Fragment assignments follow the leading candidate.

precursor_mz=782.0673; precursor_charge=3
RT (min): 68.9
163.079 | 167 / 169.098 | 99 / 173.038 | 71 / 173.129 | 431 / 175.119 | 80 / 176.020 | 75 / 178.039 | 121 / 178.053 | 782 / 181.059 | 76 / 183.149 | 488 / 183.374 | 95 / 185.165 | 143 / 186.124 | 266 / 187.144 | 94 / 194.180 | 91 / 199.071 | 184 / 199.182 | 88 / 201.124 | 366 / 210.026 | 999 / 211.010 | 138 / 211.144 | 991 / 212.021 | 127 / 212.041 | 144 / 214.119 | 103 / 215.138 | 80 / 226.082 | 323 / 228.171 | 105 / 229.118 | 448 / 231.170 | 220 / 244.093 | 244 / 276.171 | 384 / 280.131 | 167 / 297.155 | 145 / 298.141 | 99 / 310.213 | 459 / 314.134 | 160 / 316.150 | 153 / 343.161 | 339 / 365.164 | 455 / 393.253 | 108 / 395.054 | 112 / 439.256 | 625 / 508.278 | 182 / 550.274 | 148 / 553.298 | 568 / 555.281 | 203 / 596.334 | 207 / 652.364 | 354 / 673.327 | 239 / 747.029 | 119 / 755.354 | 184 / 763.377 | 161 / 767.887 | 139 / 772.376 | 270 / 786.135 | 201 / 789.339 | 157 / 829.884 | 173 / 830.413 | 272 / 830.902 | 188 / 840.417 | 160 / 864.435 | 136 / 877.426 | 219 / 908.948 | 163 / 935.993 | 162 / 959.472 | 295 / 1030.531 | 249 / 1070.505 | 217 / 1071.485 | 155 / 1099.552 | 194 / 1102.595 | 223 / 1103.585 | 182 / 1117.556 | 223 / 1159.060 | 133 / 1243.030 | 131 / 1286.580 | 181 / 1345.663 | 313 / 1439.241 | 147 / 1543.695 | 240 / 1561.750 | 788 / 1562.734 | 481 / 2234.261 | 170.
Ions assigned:
ion	m/z
y(2) +VL	231.170
b(2) +FK	276.171
b(9)	959.472
b(10) +A	1030.531
b(11) +S	1117.556
b(13) +LD	1345.663
b(13)²⁺	673.327
b(15) +SE	1561.750
b(16)²⁺ +P	829.884
b(18)²⁺ +LV	935.993
b(11)-H2O	1099.552
b(11)-H2O²⁺	550.274
b(15)-H2O²⁺	772.376
b(17)-H2O²⁺	877.426
Best match: FKPLAGTDEASLDSEPLVENVL
ID confidence: high
Mods: none
Elemental formula: C104H166N24O37
Monoisotopic mass: 2343.1846 Da
Mass error: -1.9 ppm
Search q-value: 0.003
Protein match: Coilin (COIL, Q8RWK8)
Residues: 340-361
Organism: Arabidopsis thaliana
Precursor neutral mass: 2343.180 Da

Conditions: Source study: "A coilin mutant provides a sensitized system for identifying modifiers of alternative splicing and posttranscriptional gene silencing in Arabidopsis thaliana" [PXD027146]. The specimen is from Arabidopsis thaliana. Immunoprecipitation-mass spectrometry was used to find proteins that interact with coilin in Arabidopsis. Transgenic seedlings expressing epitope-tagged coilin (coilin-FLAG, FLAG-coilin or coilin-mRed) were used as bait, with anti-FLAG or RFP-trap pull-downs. Conditions of this sample: strain: Col-0; material: seedlings; time: 2 weeks old. Enzyme used for proteolysis: trypsin. How were the spectra acquired? On Q Exactive, using HCD.